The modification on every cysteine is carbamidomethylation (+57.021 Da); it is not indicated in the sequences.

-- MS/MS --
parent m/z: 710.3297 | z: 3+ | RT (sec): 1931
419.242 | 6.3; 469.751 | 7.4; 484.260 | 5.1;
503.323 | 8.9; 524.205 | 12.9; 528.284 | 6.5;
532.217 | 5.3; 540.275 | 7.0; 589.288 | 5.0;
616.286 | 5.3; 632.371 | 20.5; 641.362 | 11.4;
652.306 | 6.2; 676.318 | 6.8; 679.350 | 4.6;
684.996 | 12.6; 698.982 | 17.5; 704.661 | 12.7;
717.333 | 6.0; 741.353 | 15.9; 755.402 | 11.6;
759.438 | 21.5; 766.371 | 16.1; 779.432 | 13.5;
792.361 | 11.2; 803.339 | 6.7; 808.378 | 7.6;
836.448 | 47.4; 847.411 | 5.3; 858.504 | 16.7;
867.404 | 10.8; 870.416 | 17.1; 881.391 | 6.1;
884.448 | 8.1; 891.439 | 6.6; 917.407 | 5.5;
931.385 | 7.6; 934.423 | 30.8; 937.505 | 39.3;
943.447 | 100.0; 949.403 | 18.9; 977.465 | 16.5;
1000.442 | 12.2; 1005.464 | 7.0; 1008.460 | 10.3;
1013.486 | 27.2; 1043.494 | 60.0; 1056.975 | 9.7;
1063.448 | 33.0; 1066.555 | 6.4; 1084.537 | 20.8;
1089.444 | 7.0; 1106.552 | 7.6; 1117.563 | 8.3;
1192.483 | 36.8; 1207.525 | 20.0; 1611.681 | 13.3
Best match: NEFEREEEETGFELDKK
Estimated confidence: confident
Modifications: none
Formula: C91H137N23O36
Calculated monoisotopic mass: 2127.9597 Da
Precursor error: +3.6 ppm
Bonds covered: 8 of 16
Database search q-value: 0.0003
Protein match: Protein PLASTID TRANSCRIPTIONALLY ACTIVE 12, chloroplastic (PTAC12, F4IHY7)
Residues: 190-206
Organism: Arabidopsis thaliana
Assignments: 503.323 is y4+, 532.217 is b8++, 589.288 is y10-H2O++, 632.371 is y5+, 676.318 is b5+, 704.661 is p-NH3+++, 779.432 is y6+, 836.448 is y7+, 934.423 is y15-H2O++, 937.505 is y8+, 943.447 is y15++, 1063.448 is b8+, 1066.555 is y9+, 1192.483 is b9+

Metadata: Source organism: Arabidopsis thaliana. The study asks how loss of ABC1 atypical kinases changes the protein composition of chloroplast plastoglobules and thylakoids in Arabidopsis. Wild type and null mutants abc1k1, abc1k3 and abc1k6 were grown on soil, and plastoglobule and thylakoid proteins were separated on two gels (biological replicates). Each lane was cut into gel slices and analysed by label-free LC-MS/MS. Sample details: strain: Col-0; time: 2.5 weeks growth; medium: soil, 16 hour photoperiod. The digesting enzyme was trypsin. Spectrometer: Q Exactive.